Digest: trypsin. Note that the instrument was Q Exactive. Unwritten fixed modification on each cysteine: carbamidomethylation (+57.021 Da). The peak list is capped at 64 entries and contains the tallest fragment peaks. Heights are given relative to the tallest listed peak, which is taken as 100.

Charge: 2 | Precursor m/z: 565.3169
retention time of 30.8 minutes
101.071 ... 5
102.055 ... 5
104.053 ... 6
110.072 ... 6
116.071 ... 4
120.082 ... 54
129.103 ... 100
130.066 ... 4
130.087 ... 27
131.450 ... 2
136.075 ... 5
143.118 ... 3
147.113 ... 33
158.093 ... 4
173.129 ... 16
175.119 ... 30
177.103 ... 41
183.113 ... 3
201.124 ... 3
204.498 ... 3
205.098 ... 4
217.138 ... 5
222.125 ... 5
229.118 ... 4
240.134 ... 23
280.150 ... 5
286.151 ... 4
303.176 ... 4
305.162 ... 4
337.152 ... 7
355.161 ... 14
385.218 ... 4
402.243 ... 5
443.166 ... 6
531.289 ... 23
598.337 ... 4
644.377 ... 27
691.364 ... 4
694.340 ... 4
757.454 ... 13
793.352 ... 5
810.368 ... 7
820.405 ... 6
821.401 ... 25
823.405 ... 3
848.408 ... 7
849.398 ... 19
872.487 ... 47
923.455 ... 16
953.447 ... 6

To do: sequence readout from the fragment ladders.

The 2+ precursor ion, m/z 565.3169, has neutral mass 1128.619 Da.

y series, C-terminal end first, starting from the mass of water plus a proton (19.018):
y1 175.119: +156.101 = R
y2 303.176: +128.057 = Q
y3 402.243: +99.067 = V
y4 531.289: +129.046 = E
y5 644.377: +113.088 = L/I
y6 757.454: +113.077 = L/I
y7 872.487: +115.033 = D
Step from the last y ion to MH+: 257.14 = maybe E + K, or R + T; order not shown

That gives <gap 257.14>DLLEVQR; these steps do not settle the rest. Mass does not tell L from I, so L stands for either.

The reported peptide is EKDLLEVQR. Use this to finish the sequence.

The gap of 257.14 is EK, calculated 257.138.
Its calculated mass is 1128.614 Da, and the precursor gives 1128.619.

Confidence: 0.99
Fragment annotation:
m/z 101.07: Q immonium
m/z 102.06: a1
m/z 158.09: y1-NH3
m/z 175.12: y1
m/z 240.13: b2-H2O
m/z 286.15: y2-NH3
m/z 303.18: y2
m/z 355.16: b3-H2O
m/z 385.22: y3-NH3
m/z 402.24: y3
m/z 531.29: y4
m/z 644.38: y5
m/z 757.45: y6
m/z 872.49: y7